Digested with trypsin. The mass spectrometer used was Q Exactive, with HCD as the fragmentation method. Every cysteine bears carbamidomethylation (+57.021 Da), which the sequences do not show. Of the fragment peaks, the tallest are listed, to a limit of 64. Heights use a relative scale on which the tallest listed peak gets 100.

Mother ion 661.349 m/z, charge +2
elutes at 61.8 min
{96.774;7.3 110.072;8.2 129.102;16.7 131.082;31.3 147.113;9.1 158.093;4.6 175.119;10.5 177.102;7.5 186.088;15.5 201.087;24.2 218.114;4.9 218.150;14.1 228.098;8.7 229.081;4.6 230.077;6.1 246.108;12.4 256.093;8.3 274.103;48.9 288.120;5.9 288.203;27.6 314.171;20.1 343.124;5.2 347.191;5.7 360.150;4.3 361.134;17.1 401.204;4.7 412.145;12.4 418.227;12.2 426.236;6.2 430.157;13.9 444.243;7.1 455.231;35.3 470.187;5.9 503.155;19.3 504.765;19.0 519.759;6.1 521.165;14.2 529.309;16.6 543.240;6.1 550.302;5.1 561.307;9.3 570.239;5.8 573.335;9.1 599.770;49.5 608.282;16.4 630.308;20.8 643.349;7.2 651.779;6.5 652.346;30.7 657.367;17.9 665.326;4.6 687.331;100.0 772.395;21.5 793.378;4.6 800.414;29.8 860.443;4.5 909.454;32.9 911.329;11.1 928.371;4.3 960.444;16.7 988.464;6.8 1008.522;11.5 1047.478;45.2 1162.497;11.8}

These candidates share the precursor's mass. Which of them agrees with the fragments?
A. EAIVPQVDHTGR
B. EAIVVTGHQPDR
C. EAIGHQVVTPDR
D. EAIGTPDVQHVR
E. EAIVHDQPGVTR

E
Series b and y, matched ions: 8 for A, 8 for B, 6 for C, 6 for D and 14 for E.

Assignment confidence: near certain, 99%
Labelled peaks: {"455.231": "y8++", "909.454": "y8+", "652.346": "precursor-H2O++", "201.087": "b2+", "772.395": "y7+", "314.171": "b3+", "504.765": "y9++", "657.367": "y6+", "529.309": "y5+", "1008.522": "y9+", "175.119": "y1+", "561.307": "y10++", "110.072": "imm. H", "550.302": "b5+", "793.378": "b7+", "158.093": "y1-NH3+", "665.326": "b6+"}